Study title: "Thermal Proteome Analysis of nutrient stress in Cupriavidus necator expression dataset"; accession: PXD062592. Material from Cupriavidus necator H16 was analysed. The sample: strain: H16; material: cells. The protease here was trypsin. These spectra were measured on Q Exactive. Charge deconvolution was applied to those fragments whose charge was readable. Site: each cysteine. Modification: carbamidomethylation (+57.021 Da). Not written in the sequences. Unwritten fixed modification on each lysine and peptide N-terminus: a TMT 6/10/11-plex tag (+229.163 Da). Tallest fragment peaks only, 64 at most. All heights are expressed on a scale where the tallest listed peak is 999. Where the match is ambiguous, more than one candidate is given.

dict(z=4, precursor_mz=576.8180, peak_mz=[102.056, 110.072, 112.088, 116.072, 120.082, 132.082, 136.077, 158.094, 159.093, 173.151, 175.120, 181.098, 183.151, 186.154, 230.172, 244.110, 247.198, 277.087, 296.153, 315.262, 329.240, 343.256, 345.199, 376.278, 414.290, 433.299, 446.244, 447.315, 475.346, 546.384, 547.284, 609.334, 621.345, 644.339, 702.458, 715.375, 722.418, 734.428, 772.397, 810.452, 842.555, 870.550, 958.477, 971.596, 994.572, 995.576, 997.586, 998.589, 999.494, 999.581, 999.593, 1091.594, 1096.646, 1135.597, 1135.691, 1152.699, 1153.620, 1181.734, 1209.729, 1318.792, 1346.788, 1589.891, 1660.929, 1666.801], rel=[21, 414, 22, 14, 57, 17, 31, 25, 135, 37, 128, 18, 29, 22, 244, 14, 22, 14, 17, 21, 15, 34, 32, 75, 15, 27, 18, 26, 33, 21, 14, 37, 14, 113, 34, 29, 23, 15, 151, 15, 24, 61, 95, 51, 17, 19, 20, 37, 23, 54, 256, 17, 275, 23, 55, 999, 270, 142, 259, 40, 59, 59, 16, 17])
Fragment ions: y1+ +R at 175.120, y5+ at 547.284, y6+ +P at 644.339, y7+ +A at 715.375, y8+ +G at 772.397, y9+ +W at 958.477, b1+ +D at 345.199, b2+ +K at 702.458, b4+ +PA at 870.550, b5+ +E at 999.593, b6+ +P at 1096.646, b7+ +I at 1209.729, b8+ +H at 1346.788, b10+ +WG at 1589.891, b11+ +A at 1660.929, y1-NH3+ at 158.094, a4+ at 842.555, a5+ at 971.596, a7+ at 1181.734, a8+ at 1318.792, internal-WG at 244.110, imm. E at 102.056, imm. H at 110.072, imm. R-NH3 at 112.088, imm. W at 159.093, intact tag at 230.172
Candidates:
- DKPAEPIHWGAPTAAER, probability 99%
Mods: only the fixed ones
Monoisotopic mass: 2303.2428 Da
Cleavages seen: 12 of 16
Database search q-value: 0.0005
Protein: GTP cyclohydrolase (H16_B1597, Q0K0U2)
Residues: 14-30
Order not fixed by the main ion series: P3-A4, T13-E16